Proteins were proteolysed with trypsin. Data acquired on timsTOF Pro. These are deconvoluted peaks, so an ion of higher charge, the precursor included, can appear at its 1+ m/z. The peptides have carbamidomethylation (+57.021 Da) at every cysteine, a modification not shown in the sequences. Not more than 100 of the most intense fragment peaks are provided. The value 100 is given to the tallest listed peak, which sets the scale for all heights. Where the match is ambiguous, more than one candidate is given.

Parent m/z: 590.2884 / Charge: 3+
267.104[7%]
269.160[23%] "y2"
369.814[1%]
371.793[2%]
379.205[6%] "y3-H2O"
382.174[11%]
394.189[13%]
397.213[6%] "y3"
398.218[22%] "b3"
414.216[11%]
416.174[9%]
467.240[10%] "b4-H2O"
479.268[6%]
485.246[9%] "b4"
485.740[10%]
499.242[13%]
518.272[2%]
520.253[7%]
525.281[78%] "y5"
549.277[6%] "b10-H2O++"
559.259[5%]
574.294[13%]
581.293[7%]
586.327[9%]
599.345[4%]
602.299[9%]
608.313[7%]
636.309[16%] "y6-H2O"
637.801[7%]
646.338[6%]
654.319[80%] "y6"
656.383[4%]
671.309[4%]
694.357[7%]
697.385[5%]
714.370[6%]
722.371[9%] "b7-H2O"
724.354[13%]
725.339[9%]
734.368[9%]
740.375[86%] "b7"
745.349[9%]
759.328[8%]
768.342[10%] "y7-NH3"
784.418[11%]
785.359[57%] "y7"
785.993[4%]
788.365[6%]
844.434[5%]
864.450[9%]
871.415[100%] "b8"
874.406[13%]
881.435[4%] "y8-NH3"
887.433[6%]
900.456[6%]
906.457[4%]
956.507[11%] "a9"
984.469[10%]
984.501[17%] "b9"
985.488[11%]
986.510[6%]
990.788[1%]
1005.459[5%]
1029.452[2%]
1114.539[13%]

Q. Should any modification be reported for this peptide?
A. No, there is none to report.

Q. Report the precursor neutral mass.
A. 1767.843 Da; that is (m/z − 1.00728) times 3.

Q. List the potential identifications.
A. {"FHISPTGMIMEGAQLH": "confident, 99%"}

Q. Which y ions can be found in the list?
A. y2, y3, y5, y6 and y7.

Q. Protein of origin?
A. Platelet endothelial cell adhesion molecule (PECAM1, P16284), residues 238 to 253.

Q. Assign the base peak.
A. m/z 871.415 represents b8, namely the first 8 residues (FHISPTGM), charge 1+.